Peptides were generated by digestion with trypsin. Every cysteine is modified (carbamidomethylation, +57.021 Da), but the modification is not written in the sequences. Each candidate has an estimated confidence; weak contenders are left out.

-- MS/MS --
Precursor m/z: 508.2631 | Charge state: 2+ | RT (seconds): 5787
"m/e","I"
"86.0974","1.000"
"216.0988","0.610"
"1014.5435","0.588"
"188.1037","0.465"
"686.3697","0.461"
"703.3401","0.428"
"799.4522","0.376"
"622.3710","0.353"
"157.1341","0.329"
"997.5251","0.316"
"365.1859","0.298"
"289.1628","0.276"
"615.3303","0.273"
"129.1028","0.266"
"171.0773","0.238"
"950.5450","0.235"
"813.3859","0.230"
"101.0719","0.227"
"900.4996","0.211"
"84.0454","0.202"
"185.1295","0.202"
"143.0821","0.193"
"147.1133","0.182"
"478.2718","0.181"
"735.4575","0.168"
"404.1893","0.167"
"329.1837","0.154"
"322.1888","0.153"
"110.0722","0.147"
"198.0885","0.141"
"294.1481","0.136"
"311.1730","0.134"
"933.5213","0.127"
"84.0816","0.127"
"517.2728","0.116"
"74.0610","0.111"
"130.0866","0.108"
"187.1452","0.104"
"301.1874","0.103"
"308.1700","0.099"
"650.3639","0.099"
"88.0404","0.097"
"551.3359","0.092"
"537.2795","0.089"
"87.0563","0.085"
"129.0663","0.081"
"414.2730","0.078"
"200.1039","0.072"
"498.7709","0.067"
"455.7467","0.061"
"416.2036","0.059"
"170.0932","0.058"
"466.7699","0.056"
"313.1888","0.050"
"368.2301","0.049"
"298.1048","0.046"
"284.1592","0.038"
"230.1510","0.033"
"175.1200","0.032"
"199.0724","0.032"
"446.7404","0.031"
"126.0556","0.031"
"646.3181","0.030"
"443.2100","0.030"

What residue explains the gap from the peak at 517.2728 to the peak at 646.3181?
Gap: 129.0453 | Match: glutamate (E) | Residue mass: 129.0426

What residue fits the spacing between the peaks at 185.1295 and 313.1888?
The two peaks differ by 128.0593; this matches glutamine (Q), residue mass 128.0586.

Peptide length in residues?
Length: 9 residues.

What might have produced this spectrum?
IAQGELDNR
Estimated probability: 0.99

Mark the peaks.
ion	m/z
y1	175.1200
y2	289.1628
y3	404.1893
y4	517.2728
y5	646.3181
y6	703.3401
y7^2	416.2036
b2	185.1295
b3	313.1888
y7-H2O	813.3859
y8-NH3^2	443.2100
a2	157.1341
imm. E-H2O	84.0454
imm. L/I	86.0974
imm. N	87.0563
imm. D	88.0404
imm. Q	101.0719
Apparently also in the isolation window: NTLAHIAM[Oxidation]K, 2+, precursor 507.77. Ions: y1 147.1133, b2 216.0988, y2 294.1481, b3 329.1837, y3 365.1859, y4 478.2718, b5 537.2795, y5 615.3303, b6 650.3639, y6 686.3697, y7 799.4522, y8 900.4996